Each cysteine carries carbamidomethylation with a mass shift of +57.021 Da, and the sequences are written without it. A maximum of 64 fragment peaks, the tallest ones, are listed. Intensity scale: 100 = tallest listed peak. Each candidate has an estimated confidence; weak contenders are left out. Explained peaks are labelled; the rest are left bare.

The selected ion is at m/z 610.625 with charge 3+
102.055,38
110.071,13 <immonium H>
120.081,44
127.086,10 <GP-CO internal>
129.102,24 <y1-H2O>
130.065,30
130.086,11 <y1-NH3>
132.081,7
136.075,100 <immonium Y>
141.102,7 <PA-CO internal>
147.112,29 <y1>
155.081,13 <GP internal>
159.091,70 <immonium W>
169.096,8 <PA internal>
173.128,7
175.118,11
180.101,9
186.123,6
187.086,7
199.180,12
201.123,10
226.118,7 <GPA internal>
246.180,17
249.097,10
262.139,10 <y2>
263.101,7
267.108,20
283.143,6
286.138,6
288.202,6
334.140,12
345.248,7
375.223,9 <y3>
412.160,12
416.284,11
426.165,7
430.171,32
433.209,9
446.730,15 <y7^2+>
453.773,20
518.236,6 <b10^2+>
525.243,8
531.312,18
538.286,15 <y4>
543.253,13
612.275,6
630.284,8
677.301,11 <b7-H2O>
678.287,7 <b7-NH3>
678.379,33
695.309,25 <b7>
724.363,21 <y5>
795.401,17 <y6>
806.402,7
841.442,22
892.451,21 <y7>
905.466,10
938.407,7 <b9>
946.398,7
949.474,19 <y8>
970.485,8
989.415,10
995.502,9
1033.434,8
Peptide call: IGHDNTGWGPAWYLDK
Estimated confidence: high, 99%
PTMs: none | Molecular formula: C85H116N22O24 | Monoisotopic mass: 1828.8533 Da | Observed mass: 1828.853 Da | Order taken from the database: I1-G7
Probable second peptide in the scan: EHYLSTEEYFDAVVK/3 at m/z 610.62, with y2 246.18, b2 267.11, y3 345.25, y4 416.28, b3 430.17, y5 531.31, b4 543.25, b5 630.28, y6 678.38, y7 841.44, y8 970.49, b8 989.42

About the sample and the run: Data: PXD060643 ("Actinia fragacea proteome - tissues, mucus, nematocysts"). Species sampled: Actinia fragacea. Recorded for this sample: material: nematocysts; extract: SDT buffer protein extract, trypsin digest. Proteolysis was carried out with trypsin. Instrument of acquisition: Q Exactive HF.